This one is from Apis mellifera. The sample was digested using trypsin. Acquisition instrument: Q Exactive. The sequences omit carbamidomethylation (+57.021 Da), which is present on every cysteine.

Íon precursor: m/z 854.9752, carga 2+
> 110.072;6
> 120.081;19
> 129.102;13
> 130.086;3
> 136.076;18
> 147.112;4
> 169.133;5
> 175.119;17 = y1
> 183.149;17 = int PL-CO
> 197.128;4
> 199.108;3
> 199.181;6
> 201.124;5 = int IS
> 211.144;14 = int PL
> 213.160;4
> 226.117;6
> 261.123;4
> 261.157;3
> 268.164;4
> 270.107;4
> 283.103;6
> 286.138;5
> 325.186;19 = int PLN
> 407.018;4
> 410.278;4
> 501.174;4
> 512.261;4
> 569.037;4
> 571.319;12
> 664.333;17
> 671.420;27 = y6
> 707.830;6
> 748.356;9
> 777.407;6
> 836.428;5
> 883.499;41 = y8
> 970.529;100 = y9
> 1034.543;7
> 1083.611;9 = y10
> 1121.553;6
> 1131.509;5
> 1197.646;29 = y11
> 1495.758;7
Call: LGMPLNISPDAQALLR - highly likely, 90%
Calculated mass: 1707.9342 Da | Precursor mass error: +1.0 ppm | Explained intensity: 56% | Bonds covered: 6 of 15 | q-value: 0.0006 | Protein: Ribosomal protein S6 kinase (LOC411481, A0A7M7L2E4) | Taxon: Apis mellifera | Precursor neutral mass: 1707.936 Da | Order not shown by the fragments: L1-L5, P9-D10, A11-L15